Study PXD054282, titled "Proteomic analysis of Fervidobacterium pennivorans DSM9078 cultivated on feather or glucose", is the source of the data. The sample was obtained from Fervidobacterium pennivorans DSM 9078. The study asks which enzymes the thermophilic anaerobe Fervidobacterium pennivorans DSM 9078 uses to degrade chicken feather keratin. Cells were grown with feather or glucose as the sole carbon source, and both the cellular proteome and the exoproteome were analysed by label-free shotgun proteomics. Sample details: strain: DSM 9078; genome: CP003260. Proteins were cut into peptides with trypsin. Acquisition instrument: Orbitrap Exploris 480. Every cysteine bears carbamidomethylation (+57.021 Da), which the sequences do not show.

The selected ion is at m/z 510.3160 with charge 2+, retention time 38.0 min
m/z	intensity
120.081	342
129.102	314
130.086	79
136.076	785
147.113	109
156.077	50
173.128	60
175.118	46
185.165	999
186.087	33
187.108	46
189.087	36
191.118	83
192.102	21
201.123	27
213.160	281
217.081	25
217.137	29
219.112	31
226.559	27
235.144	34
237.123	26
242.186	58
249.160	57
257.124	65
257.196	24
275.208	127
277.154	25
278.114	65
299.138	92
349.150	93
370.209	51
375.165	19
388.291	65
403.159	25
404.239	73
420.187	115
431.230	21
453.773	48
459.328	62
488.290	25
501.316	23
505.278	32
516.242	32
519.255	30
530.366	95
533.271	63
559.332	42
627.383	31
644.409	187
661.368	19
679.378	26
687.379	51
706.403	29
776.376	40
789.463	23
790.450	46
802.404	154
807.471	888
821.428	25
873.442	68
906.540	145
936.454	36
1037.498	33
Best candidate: LVYNAALKK (0.50) or LVYNAAIKK (0.50)
Measured neutral mass: 1018.617 Da
Matched peaks (best match): 147.113 = y1, 275.208 = y2, 388.291 = y3, 459.328 = y4, 530.366 = y5, 644.409 = y6, 807.471 = y7, 404.239 = y7^2+, 906.540 = y8, 453.773 = y8^2+, 213.160 = b2, 129.102 = y1-18, 130.086 = y1-17, 257.196 = y2-18, 627.383 = y6-17, 790.450 = y7-17, 185.165 = a2, 186.087 = int NA, 242.186 = int LK, 257.124 = int NAA, 278.114 = int YN, 349.150 = int YNA, 370.209 = int NAAL, 420.187 = int YNAA, 136.076 = Y immonium